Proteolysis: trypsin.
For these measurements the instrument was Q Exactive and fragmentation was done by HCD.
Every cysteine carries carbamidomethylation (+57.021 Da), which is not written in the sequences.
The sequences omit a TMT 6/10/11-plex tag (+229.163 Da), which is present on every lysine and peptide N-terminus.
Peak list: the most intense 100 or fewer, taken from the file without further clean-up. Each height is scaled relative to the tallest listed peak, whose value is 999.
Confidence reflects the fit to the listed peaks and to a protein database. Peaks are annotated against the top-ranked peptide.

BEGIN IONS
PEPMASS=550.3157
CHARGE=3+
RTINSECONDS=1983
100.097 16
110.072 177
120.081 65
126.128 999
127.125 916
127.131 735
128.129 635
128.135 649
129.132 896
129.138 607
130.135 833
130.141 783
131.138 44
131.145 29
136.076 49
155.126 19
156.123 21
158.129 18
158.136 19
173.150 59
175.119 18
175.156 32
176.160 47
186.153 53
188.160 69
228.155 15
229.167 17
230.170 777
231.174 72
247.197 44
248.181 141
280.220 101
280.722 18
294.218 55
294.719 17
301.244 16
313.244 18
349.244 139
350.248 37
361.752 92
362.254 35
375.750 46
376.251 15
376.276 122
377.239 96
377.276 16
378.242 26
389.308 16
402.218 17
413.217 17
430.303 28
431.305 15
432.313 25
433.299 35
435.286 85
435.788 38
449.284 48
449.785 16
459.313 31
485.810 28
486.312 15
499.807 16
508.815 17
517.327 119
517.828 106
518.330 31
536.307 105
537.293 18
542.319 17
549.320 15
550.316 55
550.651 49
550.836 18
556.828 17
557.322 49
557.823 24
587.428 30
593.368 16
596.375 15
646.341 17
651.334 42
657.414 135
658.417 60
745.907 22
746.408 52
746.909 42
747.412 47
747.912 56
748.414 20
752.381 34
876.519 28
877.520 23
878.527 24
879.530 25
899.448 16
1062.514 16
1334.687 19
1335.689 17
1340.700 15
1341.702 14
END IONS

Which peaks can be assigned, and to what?
m/z 376.276: y1
m/z 536.307: y2
m/z 651.334: y3
m/z 752.381: y4
m/z 899.448: y5
m/z 1062.514: y6
m/z 587.428: b1
m/z 294.218: b1 2+
m/z 375.750: b2 2+
m/z 449.284: b3 2+
m/z 499.807: b4 2+
m/z 557.322: b5 2+
m/z 550.316: p 3+
m/z 120.081: immonium F
m/z 136.076: immonium Y
m/z 230.170: whole tag
m/z 126.128: reporter ion
m/z 127.125: reporter ion
m/z 127.131: reporter ion
m/z 128.129: reporter ion
m/z 128.135: reporter ion
m/z 129.132: reporter ion
m/z 129.138: reporter ion
m/z 130.135: reporter ion
m/z 130.141: reporter ion
m/z 131.138: reporter ion
m/z 131.145: reporter ion
m/z 231.174: whole tag isotope
m/z 294.719: b1 2+ isotope
m/z 376.251: b2 2+ isotope
m/z 377.276: y1 isotope
m/z 449.785: b3 2+ isotope
m/z 550.651: p 3+ isotope
m/z 557.823: b5 2+ isotope

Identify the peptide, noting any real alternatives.
KYFTN[Deamidated]CK
Match confidence: 99%
Next best: none

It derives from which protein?
Transforming growth factor-beta-induced protein ig-h3 (TGFBI, Q15582), residues 60 to 66.